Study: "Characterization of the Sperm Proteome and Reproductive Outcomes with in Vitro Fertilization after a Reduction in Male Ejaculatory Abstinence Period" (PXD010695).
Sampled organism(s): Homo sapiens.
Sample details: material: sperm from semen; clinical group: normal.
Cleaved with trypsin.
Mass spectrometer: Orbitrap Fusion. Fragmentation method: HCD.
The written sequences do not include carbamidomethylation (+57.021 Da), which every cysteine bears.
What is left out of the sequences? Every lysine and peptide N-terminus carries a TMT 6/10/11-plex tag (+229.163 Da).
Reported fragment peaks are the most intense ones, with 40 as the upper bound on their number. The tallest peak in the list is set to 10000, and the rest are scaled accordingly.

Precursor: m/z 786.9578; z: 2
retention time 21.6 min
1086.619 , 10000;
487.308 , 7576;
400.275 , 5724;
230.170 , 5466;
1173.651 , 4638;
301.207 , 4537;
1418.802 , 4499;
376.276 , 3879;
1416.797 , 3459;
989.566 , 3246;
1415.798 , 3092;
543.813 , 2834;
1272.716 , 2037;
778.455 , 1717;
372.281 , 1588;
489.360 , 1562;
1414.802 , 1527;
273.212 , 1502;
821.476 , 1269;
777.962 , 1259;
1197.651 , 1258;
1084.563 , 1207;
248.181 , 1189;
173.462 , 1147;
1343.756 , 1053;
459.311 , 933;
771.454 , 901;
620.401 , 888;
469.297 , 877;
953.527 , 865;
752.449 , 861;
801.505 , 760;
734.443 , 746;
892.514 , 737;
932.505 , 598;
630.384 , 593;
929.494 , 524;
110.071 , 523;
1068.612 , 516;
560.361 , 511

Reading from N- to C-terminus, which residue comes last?
It is lysine (K).

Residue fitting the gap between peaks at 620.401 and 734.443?
gap=114.042; residue=asparagine (N); residue mass=114.043

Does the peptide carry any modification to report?
None to report.

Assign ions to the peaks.
1086.619,y_8
487.308,b_3
400.275,b_2
230.170,tag ion
1173.651,y_9
301.207,b_1
376.276,y_1
989.566,y_7
543.813,y_8++
1272.716,y_10
778.455,prec-NH3++
372.281,a_2
489.360,y_2
273.212,a_1
821.476,y_5
777.962,prec-H2O++
1197.651,b_10
1084.563,b_9
459.311,a_3
620.401,y_3
469.297,b_3-H2O
953.527,b_8
752.449,b_6
734.443,y_4
892.514,y_6
1068.612,y_8-H2O

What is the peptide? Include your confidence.
1) AVSPPASNMLK (fairly confident)

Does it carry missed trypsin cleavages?
No, none.